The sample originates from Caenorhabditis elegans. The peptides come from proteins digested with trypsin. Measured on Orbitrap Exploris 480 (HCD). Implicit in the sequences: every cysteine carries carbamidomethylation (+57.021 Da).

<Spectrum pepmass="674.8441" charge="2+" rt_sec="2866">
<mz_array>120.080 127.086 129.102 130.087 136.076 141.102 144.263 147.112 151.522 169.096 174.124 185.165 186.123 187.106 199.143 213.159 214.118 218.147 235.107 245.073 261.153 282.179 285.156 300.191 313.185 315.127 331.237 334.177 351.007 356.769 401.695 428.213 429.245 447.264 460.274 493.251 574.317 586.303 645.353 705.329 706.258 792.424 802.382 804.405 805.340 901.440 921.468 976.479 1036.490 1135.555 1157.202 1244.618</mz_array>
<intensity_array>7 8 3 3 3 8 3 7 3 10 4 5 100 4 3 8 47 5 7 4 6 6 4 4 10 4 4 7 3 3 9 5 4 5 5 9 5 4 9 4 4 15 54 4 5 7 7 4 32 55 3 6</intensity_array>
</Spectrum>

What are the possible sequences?
NVVDEFANEIAK
ID confidence: 90%

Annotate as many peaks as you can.
120.080 is imm. F | 129.102 is y1-H2O+ | 130.087 is y1-NH3+ | 147.112 is y1+ | 186.123 is a2+ | 199.143 is int VV | 214.118 is b2+ | 218.147 is y2+ | 245.073 is int DE | 313.185 is b3+ | 315.127 is int ANE | 331.237 is y3+ | 428.213 is b4+ | 460.274 is y4+ | 574.317 is y5+ | 645.353 is y6+ | 792.424 is y7+ | 921.468 is y8+ | 1036.490 is y9+ | 1135.555 is y10+

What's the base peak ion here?
Peak m/z 186.123 -> a2+: the first 2 residues (NV), charge 1+, minus CO.

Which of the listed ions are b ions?
b2, b3 and b4.

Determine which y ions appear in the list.
y1, y2, y3, y4, y5, y6, y7, y8, y9 and y10.